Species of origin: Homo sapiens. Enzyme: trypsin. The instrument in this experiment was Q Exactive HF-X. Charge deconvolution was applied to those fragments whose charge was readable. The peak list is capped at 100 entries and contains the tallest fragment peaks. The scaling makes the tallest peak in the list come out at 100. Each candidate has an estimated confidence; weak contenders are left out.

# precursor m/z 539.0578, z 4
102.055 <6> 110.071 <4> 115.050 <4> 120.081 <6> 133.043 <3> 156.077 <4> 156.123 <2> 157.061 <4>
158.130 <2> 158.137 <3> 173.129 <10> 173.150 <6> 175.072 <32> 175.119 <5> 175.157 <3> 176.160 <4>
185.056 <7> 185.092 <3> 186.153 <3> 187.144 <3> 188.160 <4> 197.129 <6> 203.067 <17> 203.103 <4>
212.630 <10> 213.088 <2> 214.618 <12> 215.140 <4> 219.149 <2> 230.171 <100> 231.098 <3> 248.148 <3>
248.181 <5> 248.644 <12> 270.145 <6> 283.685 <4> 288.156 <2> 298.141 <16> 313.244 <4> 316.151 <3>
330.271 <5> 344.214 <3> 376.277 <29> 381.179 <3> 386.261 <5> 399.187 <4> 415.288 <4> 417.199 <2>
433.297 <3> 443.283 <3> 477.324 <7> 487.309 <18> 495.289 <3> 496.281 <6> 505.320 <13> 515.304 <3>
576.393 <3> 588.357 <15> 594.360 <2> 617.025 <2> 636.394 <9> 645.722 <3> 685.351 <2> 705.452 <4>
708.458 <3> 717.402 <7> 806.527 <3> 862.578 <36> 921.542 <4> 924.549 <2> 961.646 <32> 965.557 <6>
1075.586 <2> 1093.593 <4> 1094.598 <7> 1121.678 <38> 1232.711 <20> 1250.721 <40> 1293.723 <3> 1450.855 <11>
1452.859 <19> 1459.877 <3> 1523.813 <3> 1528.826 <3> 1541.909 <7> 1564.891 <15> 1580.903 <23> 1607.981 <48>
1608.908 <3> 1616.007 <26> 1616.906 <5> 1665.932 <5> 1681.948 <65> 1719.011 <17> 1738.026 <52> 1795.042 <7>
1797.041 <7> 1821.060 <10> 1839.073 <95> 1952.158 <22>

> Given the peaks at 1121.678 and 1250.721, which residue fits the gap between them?
For a gap of 129.043, the match is glutamate (E), with residue mass 129.043.

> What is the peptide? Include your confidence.
1. DSLTEK(+229.16)EC(+57.02)VK(+229.16)EK(+229.16) | very strong

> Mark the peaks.
y1 (376.277), y2 (505.320), y3 (862.578), y4 (961.646), y5 (1121.678), y6 (1250.721), y7 (1607.981), b2 (203.067), b3 (316.151), b4 (417.199), y2-H2O (487.309), y6-H2O (1232.711), y8-H2O (1719.011), y9-NH3 (1821.060), b2-H2O (185.056), b3-H2O (298.141), b4-H2O (399.187), a2 (175.072), a3 (288.156), internal TEK(+229.16) (588.357), internal TEK(+229.16)E (717.402), imm E (102.055), imm C(cam) (133.043), tag ion (230.171)